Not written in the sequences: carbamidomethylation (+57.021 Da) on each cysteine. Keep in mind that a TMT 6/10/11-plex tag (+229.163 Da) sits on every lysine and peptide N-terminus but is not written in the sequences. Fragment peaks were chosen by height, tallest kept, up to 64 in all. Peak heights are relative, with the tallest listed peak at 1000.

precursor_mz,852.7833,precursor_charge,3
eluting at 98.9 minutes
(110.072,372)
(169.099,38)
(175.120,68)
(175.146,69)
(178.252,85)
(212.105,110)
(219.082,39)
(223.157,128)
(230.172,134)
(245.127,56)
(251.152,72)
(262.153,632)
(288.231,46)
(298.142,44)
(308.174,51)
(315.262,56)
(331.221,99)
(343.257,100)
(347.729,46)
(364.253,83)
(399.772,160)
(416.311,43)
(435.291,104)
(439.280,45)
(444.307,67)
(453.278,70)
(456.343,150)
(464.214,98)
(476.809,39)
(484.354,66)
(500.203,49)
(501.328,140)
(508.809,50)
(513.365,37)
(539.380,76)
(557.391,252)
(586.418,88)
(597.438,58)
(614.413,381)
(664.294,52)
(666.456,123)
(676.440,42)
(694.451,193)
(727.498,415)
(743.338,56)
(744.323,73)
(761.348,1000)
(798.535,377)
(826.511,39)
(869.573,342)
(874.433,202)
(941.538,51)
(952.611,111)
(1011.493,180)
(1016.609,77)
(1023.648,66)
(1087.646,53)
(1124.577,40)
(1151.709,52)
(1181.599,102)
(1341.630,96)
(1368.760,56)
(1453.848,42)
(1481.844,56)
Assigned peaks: [(761.348, "y7"), (262.153, "y2"), (727.498, "b5"), (614.413, "b4"), (798.535, "b6"), (110.072, "imm. H"), (869.573, "b7"), (874.433, "y8"), (1011.493, "y9"), (501.328, "b3"), (230.172, "cleaved tag"), (223.157, "internal LH-CO"), (952.611, "b8-CH4SO"), (1181.599, "y11"), (331.221, "b1"), (464.214, "y4"), (1341.630, "y12"), (586.418, "a4"), (1016.609, "b8"), (744.323, "y7-NH3"), (251.152, "internal LH"), (175.120, "y1"), (444.307, "b2"), (1023.648, "b9-CH4SO"), (1368.760, "b12-CH4SO"), (1481.844, "b13-CH4SO"), (245.127, "y2-NH3"), (743.338, "y7-H2O"), (1087.646, "b9"), (664.294, "y6"), (1151.709, "b10-CH4SO"), (308.174, "internal GLH"), (500.203, "internal PAESD"), (298.142, "internal PAE"), (416.311, "a2"), (1124.577, "y10"), (219.082, "internal AM[Oxidation]"), (169.099, "internal PA")]
Sequences that fit: {"TIGLLAAM[Oxidation]AQCGLHIPAESDSR": "99%"}
Molecular formula: C105[13C]4H183N30[15N]O35S2
Theoretical neutral mass: 2555.3039 Da
Precursor error: +9.5 ppm
Cleavages seen: 19 of 21
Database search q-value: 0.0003
Residues the ladder does not order: A17-E18, S19-D20

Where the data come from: Organism: Desulfitobacterium hafniense DCB-2. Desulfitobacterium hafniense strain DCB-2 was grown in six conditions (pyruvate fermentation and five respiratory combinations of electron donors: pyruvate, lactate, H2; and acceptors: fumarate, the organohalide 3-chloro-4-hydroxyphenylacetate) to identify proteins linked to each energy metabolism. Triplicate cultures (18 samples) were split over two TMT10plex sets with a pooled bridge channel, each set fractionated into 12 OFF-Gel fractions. Experimental condition: strain: DCB-2; material: cells; extract: OFF-Gel peptide fraction; fraction: 05. For digestion, trypsin was used. MS/MS on Orbitrap Fusion Lumos, fragmentation by HCD.